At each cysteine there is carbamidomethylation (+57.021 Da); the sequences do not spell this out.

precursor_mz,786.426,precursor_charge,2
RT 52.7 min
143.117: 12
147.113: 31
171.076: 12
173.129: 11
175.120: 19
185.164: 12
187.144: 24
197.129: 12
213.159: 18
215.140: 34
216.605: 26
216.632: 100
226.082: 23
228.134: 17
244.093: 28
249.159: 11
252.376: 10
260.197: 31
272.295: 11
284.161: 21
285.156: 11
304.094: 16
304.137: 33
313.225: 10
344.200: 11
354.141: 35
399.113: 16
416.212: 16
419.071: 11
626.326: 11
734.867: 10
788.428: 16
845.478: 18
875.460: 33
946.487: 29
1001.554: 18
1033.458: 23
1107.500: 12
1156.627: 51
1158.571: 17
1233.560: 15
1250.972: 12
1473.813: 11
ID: LTSNPLASHDYILK (prob. 99%)
Formula: C71H114N18O22; Intensity explained: 33%; Bond coverage: 7 of 13; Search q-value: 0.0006; Protein match: Endoplasmic reticulum-Golgi intermediate compartment protein (ERGIC1, A0AAA9T3D4); Position in protein: 181-194; Species: Bos taurus; Order not shown by the fragments: L1-T2, S3-N4, P5-L6, H9-I12
Labelled peaks:
mz,ion
1156.627,y(10)
215.140,b(2)
875.460,y(7)
147.113,y(1)
260.197,y(2)
946.487,y(8)
187.144,a(2)
284.161,b(3)-H2O
788.428,y(6)
416.212,b(4)
197.129,b(2)-H2O

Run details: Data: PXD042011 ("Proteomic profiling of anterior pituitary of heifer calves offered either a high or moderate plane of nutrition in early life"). The sample was taken from Bos taurus. Recorded for this sample: material: anterior pituitary; time: 21 weeks of age. Digestion was done with trypsin. Spectra were acquired by HCD fragmentation; the instrument was Q Exactive HF.